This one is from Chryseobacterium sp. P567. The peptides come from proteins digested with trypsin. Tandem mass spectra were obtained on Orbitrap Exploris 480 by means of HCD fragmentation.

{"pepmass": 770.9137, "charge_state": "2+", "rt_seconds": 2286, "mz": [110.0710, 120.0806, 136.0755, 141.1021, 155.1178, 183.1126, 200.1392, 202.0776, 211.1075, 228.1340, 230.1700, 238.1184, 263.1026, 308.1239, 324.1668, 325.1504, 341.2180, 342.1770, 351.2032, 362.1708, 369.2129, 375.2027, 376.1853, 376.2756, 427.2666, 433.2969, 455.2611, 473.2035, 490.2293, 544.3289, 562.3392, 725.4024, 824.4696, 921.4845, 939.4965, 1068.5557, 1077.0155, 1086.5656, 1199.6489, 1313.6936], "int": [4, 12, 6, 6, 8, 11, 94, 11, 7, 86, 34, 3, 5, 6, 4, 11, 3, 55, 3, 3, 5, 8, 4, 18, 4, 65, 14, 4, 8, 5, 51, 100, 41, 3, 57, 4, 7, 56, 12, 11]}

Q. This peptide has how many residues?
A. A total of 11 residues.

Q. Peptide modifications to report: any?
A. Yes, this peptide has a TMT 6/10/11-plex tag on K11.

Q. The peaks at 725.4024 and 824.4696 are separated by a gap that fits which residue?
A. A residue mass of 99.0684, that of valine (V), matches the observed gap of 99.0672.

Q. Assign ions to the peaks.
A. 120.0806 = F immonium, 136.0755 = Y immonium, 200.1392 = a2, 211.1075 = b2-NH3, 228.1340 = b2, 230.1700 = cleaved tag, 263.1026 = int(FD), 324.1668 = b3-H2O, 325.1504 = b3-NH3, 341.2180 = int(INL), 342.1770 = b3, 362.1708 = int(FDV), 375.2027 = int(NLF), 376.1853 = int(LFD), 376.2756 = y1, 427.2666 = a4, 433.2969 = y2, 455.2611 = b4, 490.2293 = int(NLFD), 544.3289 = y3-H2O, 562.3392 = y3, 725.4024 = y4, 824.4696 = y5, 921.4845 = y6-H2O, 939.4965 = y6, 1068.5557 = y7-H2O, 1086.5656 = y7, 1199.6489 = y8, 1313.6936 = y9

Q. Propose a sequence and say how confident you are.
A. NINLFDVYEGK[TMT6plex]
Estimated probability: 0.99
Alternative assignments: none close

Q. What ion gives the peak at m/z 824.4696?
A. That's y5 at m/z 824.4696, in other words the last 5 residues (VYEGK), charge 1+.

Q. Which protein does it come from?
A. Phenylalanine--tRNA ligase beta subunit (pheT, A0AAJ1R589, Chryseobacterium gambrini), residues 742 to 752; it is shared, with other genes numbering 1.

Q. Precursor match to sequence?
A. Calculation gives m/z 770.9141, hence an error of -0.5 ppm.

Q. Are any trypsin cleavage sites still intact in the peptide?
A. No missed sites.